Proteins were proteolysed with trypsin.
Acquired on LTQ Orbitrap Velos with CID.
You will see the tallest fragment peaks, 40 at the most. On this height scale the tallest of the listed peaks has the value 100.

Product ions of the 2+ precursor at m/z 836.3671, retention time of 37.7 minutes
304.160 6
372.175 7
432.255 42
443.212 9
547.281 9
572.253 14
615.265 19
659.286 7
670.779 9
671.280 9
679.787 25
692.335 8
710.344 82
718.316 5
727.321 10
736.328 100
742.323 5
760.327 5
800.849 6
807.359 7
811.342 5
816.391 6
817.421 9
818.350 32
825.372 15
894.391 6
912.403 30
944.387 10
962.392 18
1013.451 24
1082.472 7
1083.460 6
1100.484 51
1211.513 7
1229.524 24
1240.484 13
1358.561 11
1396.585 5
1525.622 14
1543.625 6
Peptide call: AQ(+0.98)IEESTSDYDREK - 99%
Modified residues: deamidation on Q2
Calculated monoisotopic mass: 1670.7271 Da
Order not fixed by the main ion series: none
Marked peaks: 432.255 -> y3; 547.281 -> y4; 710.344 -> y5; 825.372 -> y6; 912.403 -> y7; 1013.451 -> y8; 1100.484 -> y9; 1229.524 -> y10; 615.265 -> y10++; 1358.561 -> y11; 679.787 -> y11++; 736.328 -> y12++; 800.849 -> y13++; 443.212 -> b4; 572.253 -> b5; 659.286 -> b6; 760.327 -> b7; 962.392 -> b9; 1240.484 -> b11; 1396.585 -> b12; 1525.622 -> b13; 692.335 -> y5-H2O; 807.359 -> y6-H2O; 894.391 -> y7-H2O; 1082.472 -> y9-H2O; 1083.460 -> y9-NH3; 1211.513 -> y10-H2O; 670.779 -> y11-H2O++; 727.321 -> y12-H2O++; 742.323 -> b7-H2O; 944.387 -> b9-H2O; 372.175 -> Q(+0.98)IE internal; 671.280 -> y11-H2O++ isotope